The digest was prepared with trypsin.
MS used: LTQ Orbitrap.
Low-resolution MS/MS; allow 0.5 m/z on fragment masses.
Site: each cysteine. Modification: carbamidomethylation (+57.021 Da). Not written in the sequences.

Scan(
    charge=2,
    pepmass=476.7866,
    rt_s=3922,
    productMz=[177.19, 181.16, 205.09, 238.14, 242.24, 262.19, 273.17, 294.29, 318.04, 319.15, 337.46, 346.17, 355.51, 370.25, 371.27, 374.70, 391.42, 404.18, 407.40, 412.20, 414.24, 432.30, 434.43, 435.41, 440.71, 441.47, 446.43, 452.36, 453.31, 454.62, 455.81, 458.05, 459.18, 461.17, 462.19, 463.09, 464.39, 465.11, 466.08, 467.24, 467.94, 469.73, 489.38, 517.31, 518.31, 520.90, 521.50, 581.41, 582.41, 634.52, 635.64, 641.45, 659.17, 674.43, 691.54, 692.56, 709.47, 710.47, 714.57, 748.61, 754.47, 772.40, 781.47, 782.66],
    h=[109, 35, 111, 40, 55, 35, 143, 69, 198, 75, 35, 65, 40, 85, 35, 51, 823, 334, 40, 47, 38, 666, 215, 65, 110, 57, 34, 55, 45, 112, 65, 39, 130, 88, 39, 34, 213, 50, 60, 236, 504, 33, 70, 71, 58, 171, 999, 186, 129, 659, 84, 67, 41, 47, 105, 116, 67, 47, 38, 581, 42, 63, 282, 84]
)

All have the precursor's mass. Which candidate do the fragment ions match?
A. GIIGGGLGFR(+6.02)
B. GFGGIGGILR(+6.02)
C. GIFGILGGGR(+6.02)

It's B: GFGGIGGILR(+6.02).

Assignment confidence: confident, 99%
Identified fragments:
177.19 a2
181.16 y1
205.09 b2
262.19 b3
294.29 y2
318.04 y6++
407.40 y3
414.24 b5-H2O
432.30 b5
446.43 y4-H2O
464.39 y4
467.94 parent-H2O++
489.38 b6
521.50 y5
634.52 y6
635.64 y6 isotope
641.45 b8-H2O
691.54 y7
748.61 y8
754.47 b9-H2O